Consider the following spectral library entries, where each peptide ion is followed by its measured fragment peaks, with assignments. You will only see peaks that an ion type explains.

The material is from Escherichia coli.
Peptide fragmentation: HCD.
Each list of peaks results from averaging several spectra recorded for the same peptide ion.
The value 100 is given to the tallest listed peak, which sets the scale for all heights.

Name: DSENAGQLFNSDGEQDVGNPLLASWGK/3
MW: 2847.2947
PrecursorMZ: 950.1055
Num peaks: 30
203.066 9 b2
204.134 43 y2
211.144 16 PL internal
257.125 9 AGQ internal
274.118 8 SW internal
314.098 18 b3-H2O
324.228 8 PLL internal
390.213 35 y3
395.265 6 PLLA internal
446.152 7 b4
477.245 75 y4
499.177 8 b5-H2O
500.162 9 b5-NH3
517.188 43 b5
548.282 68 y5
574.210 8 b6
661.366 42 y6
685.241 19 b7-NH3
702.269 18 b7
774.450 9 y7
797.342 5 b8-H2O
798.328 16 b8-NH3
815.353 25 b8
871.503 100 y8
945.396 9 b9-NH3
962.419 9 b9
985.547 19 y9
1042.567 94 y10
1141.634 19 y11
1256.661 26 y12
ID confidence: very high, 99%

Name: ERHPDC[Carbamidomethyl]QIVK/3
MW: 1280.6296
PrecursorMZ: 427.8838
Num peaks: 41
101.071 21 imm. Q
102.055 9 a1
110.072 66 imm. H
129.102 97 y1-H2O
130.086 98 y1-NH3
133.043 8 imm. C(cam)
147.113 100 y1
185.092 9 PD-CO internal
212.108 13 b3^2+
213.087 17 PD internal
246.181 25 y2
268.140 15 b2-H2O
269.124 28 b2-NH3
286.151 72 b2
289.096 17 C[Carbamidomethyl]Q internal
309.143 10 b5-H2O^2+
318.148 22 b5^2+
359.265 7 y3
373.118 11 PDC[Carbamidomethyl] internal
389.158 10 b6-H2O^2+
395.215 14 a3
398.164 24 b6^2+
402.181 11 C[Carbamidomethyl]QI internal
404.123 11 DC[Carbamidomethyl]Q internal
405.199 15 b3-H2O
406.182 9 b3-NH3
423.210 61 b3
430.221 29 y7^2+
453.188 27 b7-H2O^2+
462.193 92 b7^2+
501.176 29 PDC[Carbamidomethyl]Q internal
517.208 7 DC[Carbamidomethyl]QI internal
518.735 10 b8^2+
614.260 15 PDC[Carbamidomethyl]QI internal
617.280 6 b5-H2O
635.289 18 b5
647.354 17 y5
762.381 25 y6
795.320 12 b6
859.433 7 y7
923.377 29 b7
ID confidence: very high, 99%

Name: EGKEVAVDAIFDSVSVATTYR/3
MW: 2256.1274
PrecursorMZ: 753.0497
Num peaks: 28
102.055 21 a1
120.081 88 imm. F
136.076 56 imm. Y
159.077 10 a2
175.119 42 y1
201.123 32 EV-CO internal
211.107 17 EV-H2O internal
229.119 16 EV internal
261.157 11 IF internal
263.103 10 FD internal
450.226 15 b9^2+
540.277 26 y4
596.306 9 b6-H2O
611.318 46 y5
614.314 11 b6
710.385 32 y6
713.377 15 b7
797.414 100 y7
828.407 12 b8
871.442 13 a9
881.437 12 b9-H2O
896.486 24 y8
899.446 36 b9
966.472 20 y9-NH3
983.515 26 y9
1012.525 24 b10
1098.547 30 y10
1245.603 24 y11
ID confidence: very high, 99%